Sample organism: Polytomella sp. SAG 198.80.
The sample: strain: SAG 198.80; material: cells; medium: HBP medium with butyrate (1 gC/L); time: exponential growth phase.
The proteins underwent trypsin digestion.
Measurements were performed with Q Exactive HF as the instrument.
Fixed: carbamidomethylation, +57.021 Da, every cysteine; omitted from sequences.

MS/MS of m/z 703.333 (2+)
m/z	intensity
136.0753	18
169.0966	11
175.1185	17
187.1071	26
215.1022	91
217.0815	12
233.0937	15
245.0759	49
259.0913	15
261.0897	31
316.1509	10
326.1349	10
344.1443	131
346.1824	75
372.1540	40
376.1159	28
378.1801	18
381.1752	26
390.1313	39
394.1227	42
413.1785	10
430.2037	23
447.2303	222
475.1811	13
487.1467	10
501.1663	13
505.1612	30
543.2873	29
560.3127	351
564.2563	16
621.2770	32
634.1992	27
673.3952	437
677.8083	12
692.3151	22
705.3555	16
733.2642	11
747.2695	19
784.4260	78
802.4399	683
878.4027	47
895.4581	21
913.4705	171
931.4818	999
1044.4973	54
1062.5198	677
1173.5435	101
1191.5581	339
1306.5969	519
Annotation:
mz,ion
175.12,y1
346.18,y3
447.23,y4
560.31,y5
673.40,y6
802.44,y7
931.48,y8
1062.52,y9
1191.56,y10
1306.60,y11
215.10,b2
344.14,b3
475.18,b4
733.26,b6
430.20,y4-NH3
543.29,y5-NH3
784.43,y7-H2O
913.47,y8-H2O
1173.54,y10-H2O
326.13,b3-H2O
187.11,a2
316.15,a3
217.08,internal-DE-CO
233.09,internal-EM-CO
245.08,internal-DE
259.09,internal-EE
261.09,internal-EM
376.12,internal-DEM
390.13,internal-EME
505.16,internal-DEME
Assignment: VDEMEELLTGNR
Match confidence: very strong
PTMs: none | Molecular formula: C57H96N16O23S | Bonds covered: 10 of 11 | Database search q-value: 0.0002 | Protein: NADH dehydrogenase subunit 7 (PPAR00522_LOCUS17331, A0A7S0VKR5) | Residues: 252-263 | Observed mass: 1404.651 Da